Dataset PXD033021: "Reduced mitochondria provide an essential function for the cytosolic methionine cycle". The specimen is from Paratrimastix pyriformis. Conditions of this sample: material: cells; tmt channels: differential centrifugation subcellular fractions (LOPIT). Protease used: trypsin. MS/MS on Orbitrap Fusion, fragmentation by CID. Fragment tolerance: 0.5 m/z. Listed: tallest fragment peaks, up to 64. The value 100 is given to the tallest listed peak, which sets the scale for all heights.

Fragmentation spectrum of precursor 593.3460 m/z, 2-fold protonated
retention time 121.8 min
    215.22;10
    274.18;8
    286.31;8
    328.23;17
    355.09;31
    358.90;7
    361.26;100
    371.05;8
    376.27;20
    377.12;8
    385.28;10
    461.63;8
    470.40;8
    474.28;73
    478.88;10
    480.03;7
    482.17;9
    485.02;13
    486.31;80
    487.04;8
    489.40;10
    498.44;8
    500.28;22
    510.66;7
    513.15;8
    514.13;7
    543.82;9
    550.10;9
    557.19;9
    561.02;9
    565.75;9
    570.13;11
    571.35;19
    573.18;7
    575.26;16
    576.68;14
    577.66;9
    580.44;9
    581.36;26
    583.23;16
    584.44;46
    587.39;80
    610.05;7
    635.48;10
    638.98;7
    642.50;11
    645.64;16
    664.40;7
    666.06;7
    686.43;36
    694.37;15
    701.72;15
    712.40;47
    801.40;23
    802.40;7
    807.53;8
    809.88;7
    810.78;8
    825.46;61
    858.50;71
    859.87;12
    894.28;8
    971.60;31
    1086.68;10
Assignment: VDIGDVLISVR
Chance of being right: 0.99
Modifications: none
Explained intensity: 67%
Bond coverage: 9 of 10
Source protein: 60S ribosomal protein L10 (PAPYR_5334, A0ABQ8UHV8)
Residues: 129-139
Protein's organism: Paratrimastix pyriformis
Observed mass: 1184.677 Da
Peak annotations:
215.22 b2
274.18 y2
328.23 b3
361.26 y3
385.28 b4
474.28 y4
482.17 b5-H2O
486.31 y9++
500.28 b5
543.82 y10++
571.35 a6
581.36 b6-H2O
584.44 precursor-H2O++
587.39 y5
686.43 y6
694.37 b7-H2O
712.40 b7
801.40 y7
802.40 y7 isotope
807.53 b8-H2O
825.46 b8
858.50 y8
971.60 y9
1086.68 y10